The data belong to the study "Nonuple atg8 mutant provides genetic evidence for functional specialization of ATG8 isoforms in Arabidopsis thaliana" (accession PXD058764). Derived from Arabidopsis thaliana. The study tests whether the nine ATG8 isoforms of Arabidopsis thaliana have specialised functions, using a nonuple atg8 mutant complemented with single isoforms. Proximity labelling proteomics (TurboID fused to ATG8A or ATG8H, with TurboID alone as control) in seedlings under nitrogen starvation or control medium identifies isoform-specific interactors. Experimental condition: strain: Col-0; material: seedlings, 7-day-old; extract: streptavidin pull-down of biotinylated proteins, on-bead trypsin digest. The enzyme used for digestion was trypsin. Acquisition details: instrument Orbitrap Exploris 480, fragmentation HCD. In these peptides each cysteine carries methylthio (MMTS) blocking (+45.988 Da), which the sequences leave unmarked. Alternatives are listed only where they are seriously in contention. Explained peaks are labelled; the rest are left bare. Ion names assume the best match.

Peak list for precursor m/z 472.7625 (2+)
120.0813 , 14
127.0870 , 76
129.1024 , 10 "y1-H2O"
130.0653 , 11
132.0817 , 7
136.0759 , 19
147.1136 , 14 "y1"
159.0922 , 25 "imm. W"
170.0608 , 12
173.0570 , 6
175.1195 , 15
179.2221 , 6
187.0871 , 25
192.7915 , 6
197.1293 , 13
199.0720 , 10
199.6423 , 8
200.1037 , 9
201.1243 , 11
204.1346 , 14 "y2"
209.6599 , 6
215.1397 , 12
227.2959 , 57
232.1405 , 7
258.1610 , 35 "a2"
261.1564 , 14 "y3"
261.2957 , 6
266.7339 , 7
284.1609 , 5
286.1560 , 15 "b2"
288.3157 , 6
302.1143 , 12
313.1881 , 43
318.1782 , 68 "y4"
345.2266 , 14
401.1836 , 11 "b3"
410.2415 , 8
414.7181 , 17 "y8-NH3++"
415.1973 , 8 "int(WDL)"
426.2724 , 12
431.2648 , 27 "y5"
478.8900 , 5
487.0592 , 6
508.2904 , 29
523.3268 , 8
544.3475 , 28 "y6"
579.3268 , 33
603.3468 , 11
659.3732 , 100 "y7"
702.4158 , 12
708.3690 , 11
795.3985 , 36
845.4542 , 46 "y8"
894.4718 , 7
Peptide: VWDLIGGGK, 0.99
PTMs: none
Theoretical neutral mass: 943.5127 Da
Matched intensity: 42%
Precursor neutral mass: 943.510 Da